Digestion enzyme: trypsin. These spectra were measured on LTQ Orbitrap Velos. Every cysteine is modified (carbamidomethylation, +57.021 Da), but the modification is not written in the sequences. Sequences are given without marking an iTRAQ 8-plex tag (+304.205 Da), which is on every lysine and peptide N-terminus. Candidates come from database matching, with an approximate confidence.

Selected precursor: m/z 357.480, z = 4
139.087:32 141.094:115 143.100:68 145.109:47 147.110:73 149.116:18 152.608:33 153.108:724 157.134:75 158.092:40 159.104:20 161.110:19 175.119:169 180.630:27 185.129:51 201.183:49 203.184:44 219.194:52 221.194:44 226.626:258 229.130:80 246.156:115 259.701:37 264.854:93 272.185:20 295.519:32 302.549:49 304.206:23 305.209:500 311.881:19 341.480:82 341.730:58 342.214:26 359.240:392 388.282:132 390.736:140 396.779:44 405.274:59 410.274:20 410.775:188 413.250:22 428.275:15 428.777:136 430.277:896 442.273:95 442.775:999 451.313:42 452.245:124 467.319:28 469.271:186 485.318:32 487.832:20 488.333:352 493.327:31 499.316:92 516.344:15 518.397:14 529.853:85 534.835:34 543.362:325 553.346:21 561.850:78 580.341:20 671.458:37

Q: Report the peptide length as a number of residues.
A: Peptide length = 7 residues.

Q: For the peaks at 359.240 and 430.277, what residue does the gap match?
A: For a gap of 71.037, the match is alanine (A), with residue mass 71.037.

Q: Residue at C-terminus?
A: R, that is, arginine.

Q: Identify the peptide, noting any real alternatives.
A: M(+15.99)KLALAR
Estimated probability: 99%

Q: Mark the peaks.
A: 175.12 y1, 246.16 y2, 359.24 y3, 430.28 y4, 543.36 y5, 272.19 y5(2+), 488.33 y6(2+), 452.25 b1, 442.78 b2(2+), 499.32 b3(2+), 534.84 b4(2+), 158.09 y1-17, 229.13 y2-17, 342.21 y3-17, 413.25 y4-17, 341.48 prec-64(4+), 157.13 int. LA-28, 185.13 int. LA, 341.73 prec-64(4+) isotope

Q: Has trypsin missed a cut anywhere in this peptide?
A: Missed sites: 1, after K2.

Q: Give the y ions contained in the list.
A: y1, y2, y3, y4, y5 and y6.

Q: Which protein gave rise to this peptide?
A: ABC transporter domain-containing protein (PHATRDRAFT_27838, B7G0T6), residues 537 to 543.

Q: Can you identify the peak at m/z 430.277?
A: mz=430.277; ion=y4; description=the last 4 residues (ALAR), charge 1+